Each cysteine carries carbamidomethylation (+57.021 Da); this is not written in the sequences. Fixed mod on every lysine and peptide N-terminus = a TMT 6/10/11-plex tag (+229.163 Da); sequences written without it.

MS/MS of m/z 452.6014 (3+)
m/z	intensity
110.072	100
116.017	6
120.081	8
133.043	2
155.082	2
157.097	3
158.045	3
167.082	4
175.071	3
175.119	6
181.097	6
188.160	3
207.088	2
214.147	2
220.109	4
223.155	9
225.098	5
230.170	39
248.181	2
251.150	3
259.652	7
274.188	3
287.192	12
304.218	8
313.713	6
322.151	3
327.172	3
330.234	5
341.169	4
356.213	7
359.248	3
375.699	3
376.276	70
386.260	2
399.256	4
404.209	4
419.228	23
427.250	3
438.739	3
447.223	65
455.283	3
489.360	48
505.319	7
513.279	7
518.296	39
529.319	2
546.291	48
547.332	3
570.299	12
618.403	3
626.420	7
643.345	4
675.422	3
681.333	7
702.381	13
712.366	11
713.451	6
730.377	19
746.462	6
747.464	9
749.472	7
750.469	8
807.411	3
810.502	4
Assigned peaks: 110.072 H immonium | 133.043 C(cam) immonium | 207.088 internal SH-H2O | 223.155 internal HI-CO | 225.098 internal SH | 230.170 cleaved tag | 251.150 internal HI | 287.192 b1 | 313.713 y3^2 | 322.151 internal PSH | 359.248 y1-NH3 | 376.276 y1 | 419.228 a2 | 447.223 b2 | 489.360 y2 | 518.296 a3 | 546.291 b3 | 626.420 y3 | 643.345 b4 | 702.381 a5 | 712.366 b5-H2O | 713.451 y4 | 730.377 b5 | 810.502 y5
Rank 1: GCVPSHIK
Conf.: 99%
Modifications: only the fixed ones | Molecular formula: C54[13C]8H104N14[15N]2O15S | Theoretical neutral mass: 1354.7797 Da | Precursor error: +2.0 ppm | Cleavages seen: 7 of 7 | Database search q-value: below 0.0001 | Organism: Mus musculus

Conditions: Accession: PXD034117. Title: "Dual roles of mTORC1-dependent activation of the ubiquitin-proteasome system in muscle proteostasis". The sample comes from Mus musculus. Experimental condition: material: skeletal muscle. Digestion protease: trypsin. Mass spectrometer: Q Exactive HF.